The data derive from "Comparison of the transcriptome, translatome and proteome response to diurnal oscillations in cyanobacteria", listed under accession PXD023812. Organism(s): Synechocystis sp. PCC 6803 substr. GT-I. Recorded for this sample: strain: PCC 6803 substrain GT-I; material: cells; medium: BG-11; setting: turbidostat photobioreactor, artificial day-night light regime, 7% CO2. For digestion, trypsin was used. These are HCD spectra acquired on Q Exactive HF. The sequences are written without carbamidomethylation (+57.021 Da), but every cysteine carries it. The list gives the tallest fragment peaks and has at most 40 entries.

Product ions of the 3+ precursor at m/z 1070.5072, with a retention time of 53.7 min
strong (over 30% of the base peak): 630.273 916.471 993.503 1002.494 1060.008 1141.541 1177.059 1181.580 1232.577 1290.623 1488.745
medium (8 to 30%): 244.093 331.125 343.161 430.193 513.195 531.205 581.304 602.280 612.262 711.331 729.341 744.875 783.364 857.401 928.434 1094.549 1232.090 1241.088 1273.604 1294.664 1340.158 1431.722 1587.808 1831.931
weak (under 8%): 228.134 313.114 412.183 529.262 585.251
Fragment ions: 581.304: y5 | 783.364: y7 | 993.503: y9 | 1094.549: y10 | 1181.580: y11 | 1294.664: y12 | 1431.722: y13 | 1488.745: y14 | 744.875: y14²⁺ | 1587.808: y15 | 1831.931: y17 | 916.471: y17²⁺ | 1002.494: y19²⁺ | 1060.008: y20²⁺ | 1141.541: y21²⁺ | 1177.059: y22²⁺ | 1241.088: y23²⁺ | 1290.623: y24²⁺ | 1340.158: y25²⁺ | 531.205: b5 | 630.273: b6 | 729.341: b7 | 857.401: b8 | 928.434: b9 | 1232.090: y23-H2O²⁺ | 1232.577: y23-NH3²⁺ | 513.195: b5-H2O | 612.262: b6-H2O | 711.331: b7-H2O | 602.280: a6 | 228.134: internal QV | 244.093: internal N[Deamidated]Q | 313.114: internal SN[Deamidated]Q-H2O | 331.125: internal SN[Deamidated]Q | 343.161: internal N[Deamidated]QV | 430.193: internal SN[Deamidated]QV
Candidates:
  AESN[Deamidated]QVVQAYN[Deamidated]GDPFVGHLSTPISDSAFTR (likely, 75%)
  AESNQ[Deamidated]VVQAYN[Deamidated]GDPFVGHLSTPISDSAFTR (unlikely, 20%)
The peaks do not settle the modification site.
Protein's organism: Synechocystis sp.
Precursor neutral mass: 3208.500 Da